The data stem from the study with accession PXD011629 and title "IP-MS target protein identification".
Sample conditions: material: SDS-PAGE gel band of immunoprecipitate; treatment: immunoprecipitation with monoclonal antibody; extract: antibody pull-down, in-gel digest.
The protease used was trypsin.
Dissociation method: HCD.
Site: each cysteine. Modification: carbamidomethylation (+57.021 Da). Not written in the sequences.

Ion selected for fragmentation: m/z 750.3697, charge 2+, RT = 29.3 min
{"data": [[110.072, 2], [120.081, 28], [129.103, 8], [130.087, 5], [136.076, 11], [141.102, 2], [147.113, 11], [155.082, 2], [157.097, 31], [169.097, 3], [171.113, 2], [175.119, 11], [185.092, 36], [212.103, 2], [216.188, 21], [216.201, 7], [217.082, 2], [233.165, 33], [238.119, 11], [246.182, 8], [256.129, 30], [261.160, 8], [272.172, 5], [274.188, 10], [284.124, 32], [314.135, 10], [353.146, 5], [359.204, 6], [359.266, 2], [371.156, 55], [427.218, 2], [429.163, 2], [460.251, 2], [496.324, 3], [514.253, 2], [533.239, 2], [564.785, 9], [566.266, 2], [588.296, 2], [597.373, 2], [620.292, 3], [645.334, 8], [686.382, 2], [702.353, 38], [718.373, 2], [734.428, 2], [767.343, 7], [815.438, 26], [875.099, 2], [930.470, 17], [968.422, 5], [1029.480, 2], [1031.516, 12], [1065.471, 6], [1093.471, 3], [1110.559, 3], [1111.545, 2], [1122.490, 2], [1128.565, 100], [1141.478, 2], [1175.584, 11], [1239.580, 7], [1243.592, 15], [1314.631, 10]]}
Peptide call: FLGGDM[+15.9949]EHTHLVK
Match probability: 99%
Alternatives: nothing close
Chemical formula: C66H102N18O20S
Calculated monoisotopic mass: 1498.7238 Da
Precursor error: +0.7 ppm
Share of listed intensity explained: 20%
Bond coverage: 7 of 12
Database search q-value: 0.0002
Precursor neutral mass: 1498.725 Da
Residues whose order the peaks leave open: F1-L2, G3-E7
Peak annotations:
110.072,immonium H
120.081,immonium F
129.103,y1-H2O
130.087,y1-NH3
147.113,y1
233.165,a2
246.182,y2
261.160,b2
359.204,y6-NH3^2
359.266,y3
496.324,y4
588.296,y11-CH4SO^2
597.373,y5
620.292,y11^2
718.373,p-CH4SO^2
734.428,y6
1141.478,b10
1175.584,y11-CH4SO
1239.580,y11